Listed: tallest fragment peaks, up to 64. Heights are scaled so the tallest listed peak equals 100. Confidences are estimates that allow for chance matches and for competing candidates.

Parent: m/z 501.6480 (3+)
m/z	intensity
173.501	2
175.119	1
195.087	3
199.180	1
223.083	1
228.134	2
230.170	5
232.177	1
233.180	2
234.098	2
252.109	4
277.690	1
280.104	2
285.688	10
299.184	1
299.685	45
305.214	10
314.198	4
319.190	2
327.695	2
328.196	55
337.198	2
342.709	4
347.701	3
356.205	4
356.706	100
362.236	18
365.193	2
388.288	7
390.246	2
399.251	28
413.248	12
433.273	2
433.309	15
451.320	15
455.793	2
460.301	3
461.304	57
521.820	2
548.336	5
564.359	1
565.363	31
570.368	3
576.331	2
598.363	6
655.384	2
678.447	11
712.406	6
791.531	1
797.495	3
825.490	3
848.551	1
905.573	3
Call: [TMTpro]-GVHGGLINK[TMTpro] - 0.90; or [TMTpro]-GVHGGILNK[TMTpro] - 0.10
The sequence fits with Ile and with Leu.
Mods: a TMTpro tag on the N-terminus and a TMTpro tag on K9
Mass error: -0.3 ppm
Share of listed intensity explained: 82%
Backbone bonds with an ion: 8 of 8
Residues whose order the peaks leave open: none
Assigned peaks, assuming the first: [(356.706, "b5^2"), (461.304, "b2"), (328.196, "b4^2"), (299.685, "b3^2"), (565.363, "y2"), (362.236, "b1"), (433.309, "a2"), (451.320, "y1"), (413.248, "b6^2"), (678.447, "y3"), (305.214, "cleaved tag"), (712.406, "b5"), (598.363, "b3"), (548.336, "y2-NH3"), (252.109, "int HGG"), (570.368, "a3"), (195.087, "int HG"), (797.495, "a6"), (347.701, "b5-H2O^2"), (905.573, "y6"), (825.490, "b6"), (228.134, "int IN"), (365.193, "int HGGL"), (655.384, "b4"), (319.190, "b4-H2O^2"), (521.820, "y7^2"), (848.551, "y5"), (791.531, "y4")]

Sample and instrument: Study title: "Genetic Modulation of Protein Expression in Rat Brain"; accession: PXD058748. This sample is of Rattus norvegicus origin. Sample details: material: whole brain. Cleaved with trypsin. These are HCD spectra acquired on Orbitrap Fusion.